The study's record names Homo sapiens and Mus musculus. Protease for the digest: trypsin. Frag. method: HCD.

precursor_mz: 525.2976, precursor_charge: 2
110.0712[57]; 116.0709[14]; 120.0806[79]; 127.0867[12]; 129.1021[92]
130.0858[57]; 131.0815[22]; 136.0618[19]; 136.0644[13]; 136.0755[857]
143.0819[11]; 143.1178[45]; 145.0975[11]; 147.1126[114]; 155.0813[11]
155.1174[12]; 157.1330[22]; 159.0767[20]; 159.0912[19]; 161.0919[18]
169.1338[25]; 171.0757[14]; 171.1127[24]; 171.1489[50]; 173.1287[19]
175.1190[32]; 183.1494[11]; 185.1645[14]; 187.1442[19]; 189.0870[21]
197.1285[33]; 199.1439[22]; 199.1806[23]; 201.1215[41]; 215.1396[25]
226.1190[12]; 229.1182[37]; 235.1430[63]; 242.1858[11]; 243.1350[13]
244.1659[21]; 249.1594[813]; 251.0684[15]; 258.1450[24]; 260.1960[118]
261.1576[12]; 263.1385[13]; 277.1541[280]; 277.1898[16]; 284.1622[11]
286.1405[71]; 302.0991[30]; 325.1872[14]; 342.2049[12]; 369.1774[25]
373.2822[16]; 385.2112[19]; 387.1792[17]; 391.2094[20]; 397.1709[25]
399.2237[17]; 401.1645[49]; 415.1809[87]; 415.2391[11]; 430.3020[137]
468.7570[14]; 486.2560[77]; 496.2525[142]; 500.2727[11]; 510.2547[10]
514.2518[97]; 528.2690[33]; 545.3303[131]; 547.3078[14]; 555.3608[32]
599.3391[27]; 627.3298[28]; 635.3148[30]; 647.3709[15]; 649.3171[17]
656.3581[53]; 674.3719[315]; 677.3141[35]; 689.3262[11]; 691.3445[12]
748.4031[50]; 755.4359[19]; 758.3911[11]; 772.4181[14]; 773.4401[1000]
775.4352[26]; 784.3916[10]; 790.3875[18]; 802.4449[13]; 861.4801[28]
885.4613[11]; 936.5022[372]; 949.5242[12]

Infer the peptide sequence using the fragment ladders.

A neutral mass of 1048.581 Da follows from the precursor at m/z 525.2976 with charge 2+.

With water plus a proton (19.018) as the starting point, the y ladder from the C-terminus reads:
y1 147.1126: +128.0948 = K
y2 260.1960: +113.0834 = L/I
y3 373.2822: +113.0862 = L/I
y4 430.3020: +57.0198 = G
y5 545.3303: +115.0283 = D
y6 674.3719: +129.0416 = E
y7 773.4401: +99.0682 = V
y8 936.5022: +163.0621 = Y
From the last y ion to the whole peptide (MH+): 113.09 = L/I

Here is the b series, read from the N-terminus and starting from a proton (1.007):
b2 277.1541: +276.1468 = possibly L/I + Y
b? 677.3141: +400.1600 = residues left unassigned
End of the b ladder to MH+ - H2O: 354.26 = residues left unassigned

The assignment is LYVEDGLIK, and calculation gives its mass as 1048.580 Da. The masses do not tell L from I, so that choice is not read from the ladders.

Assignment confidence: 99%
Annotated peaks:
ion	m/z
y1-H2O+	129.10
y1-NH3+	130.09
imm. Y	136.08
internal-GL-CO	143.12
y1+	147.11
internal-GL	171.11
internal-VE-CO	201.12
internal-VE	229.12
internal-YV-CO	235.14
y2-H2O+	242.19
a2+	249.16
y2+	260.20
internal-YV	263.14
b2+	277.15
internal-DGL	286.14
internal-EDG	302.10
y3+	373.28
internal-DGLI	399.22
internal-VEDG	401.16
internal-EDGL	415.18
y4+	430.30
y8++	468.76
y5+	545.33
a6+	649.32
y6-H2O+	656.36
y6+	674.37
b6+	677.31
y7-H2O+	755.44
y7+	773.44
y8+	936.50